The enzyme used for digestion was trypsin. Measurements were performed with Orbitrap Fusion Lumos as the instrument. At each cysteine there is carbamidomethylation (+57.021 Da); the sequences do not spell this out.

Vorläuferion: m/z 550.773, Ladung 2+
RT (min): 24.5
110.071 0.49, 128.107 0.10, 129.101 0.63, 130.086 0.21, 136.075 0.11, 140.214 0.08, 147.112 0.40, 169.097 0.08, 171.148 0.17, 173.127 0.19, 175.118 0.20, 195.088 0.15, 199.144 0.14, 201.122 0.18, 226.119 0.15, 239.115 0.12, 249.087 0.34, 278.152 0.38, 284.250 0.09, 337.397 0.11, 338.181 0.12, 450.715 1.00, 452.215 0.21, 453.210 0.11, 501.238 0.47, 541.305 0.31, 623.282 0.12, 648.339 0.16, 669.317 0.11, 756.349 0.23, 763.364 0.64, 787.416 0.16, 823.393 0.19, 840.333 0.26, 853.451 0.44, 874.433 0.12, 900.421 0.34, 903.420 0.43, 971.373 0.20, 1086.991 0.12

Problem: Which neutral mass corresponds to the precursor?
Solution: 1099.531 Da = 2 × (m/z − 1.00728).

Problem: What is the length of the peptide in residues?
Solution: 9 amino acid residues.

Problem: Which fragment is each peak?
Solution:
  147.112 y1 +K
  278.152 y2 +M
  648.339 y5 +LQE
  763.364 y6 +D
  900.421 y7 +H
  450.715 y7++
  501.238 y8++ +T
  201.122 b2 +VT
  338.181 b3 +H
  453.210 b4 +D
  823.393 b7 +LQE
  129.101 y1-H2O
  130.086 y1-NH3
  173.127 a2
  239.115 internal TH
  110.071 imm(H)

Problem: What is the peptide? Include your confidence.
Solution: {"VTHDLQEMK": 0.99}

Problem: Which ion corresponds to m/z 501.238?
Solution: The ion y8++ gives the peak at m/z 501.238; it corresponds to the last 8 residues (THDLQEMK), charge 2+.

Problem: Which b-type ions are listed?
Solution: b2, b3, b4 and b7.

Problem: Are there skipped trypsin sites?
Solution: It has none.

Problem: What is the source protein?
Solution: Solute carrier family 2, facilitated glucose transporter member 1 (SLC2A1, P11166), residues 237 to 245.